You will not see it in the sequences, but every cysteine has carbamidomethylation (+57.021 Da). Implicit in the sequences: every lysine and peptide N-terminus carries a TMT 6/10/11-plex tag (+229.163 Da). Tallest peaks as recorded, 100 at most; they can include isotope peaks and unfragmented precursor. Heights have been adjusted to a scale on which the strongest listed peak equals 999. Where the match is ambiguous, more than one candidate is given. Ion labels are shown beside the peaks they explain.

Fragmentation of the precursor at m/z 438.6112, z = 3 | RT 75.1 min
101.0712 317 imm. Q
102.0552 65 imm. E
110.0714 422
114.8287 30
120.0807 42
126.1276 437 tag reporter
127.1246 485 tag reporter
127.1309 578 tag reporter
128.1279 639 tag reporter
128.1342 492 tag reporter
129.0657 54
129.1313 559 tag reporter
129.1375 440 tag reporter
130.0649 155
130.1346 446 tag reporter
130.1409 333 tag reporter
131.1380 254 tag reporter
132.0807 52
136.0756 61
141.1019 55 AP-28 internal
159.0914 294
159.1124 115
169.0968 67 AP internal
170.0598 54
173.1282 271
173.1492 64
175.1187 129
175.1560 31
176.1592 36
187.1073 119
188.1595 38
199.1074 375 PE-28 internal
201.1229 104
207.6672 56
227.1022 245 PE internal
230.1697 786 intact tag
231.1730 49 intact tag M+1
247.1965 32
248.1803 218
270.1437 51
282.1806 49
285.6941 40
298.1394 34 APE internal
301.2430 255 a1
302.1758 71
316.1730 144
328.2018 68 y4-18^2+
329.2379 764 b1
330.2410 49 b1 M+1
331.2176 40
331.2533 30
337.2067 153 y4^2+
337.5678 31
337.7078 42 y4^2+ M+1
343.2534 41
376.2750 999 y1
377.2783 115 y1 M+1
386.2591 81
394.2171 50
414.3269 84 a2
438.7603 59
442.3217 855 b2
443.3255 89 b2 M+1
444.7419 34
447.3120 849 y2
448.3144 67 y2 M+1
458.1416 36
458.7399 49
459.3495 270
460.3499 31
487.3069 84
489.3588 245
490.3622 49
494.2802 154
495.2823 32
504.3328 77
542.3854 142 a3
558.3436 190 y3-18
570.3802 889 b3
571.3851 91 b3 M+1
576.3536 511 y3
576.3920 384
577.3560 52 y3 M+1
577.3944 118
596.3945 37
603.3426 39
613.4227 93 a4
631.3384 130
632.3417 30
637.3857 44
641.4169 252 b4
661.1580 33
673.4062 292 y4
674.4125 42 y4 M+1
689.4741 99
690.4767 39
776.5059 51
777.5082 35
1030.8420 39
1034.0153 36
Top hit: VIQAPEAK, probability 99%
Calculated monoisotopic mass: 1312.8120 Da | Error: -0.2 ppm | Explained intensity: 72% | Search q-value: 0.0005 | Source protein: Importin-5 (Ipo5, Q8BKC5) | Protein's organism: Mus musculus | Neutral mass: 1312.812 Da | Order not shown by the fragments: none

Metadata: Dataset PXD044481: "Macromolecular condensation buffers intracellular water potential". The biological material was derived from Mus musculus. Sample conditions: material: primary lung fibroblasts; tmt channels: control, hypoosmotic, hyperosmotic, low temperature, high temperature (duplicates) mixed in one run. Digestion of the proteins employed trypsin. The fragmentation method was HCD, and the measurements were made on Q Exactive.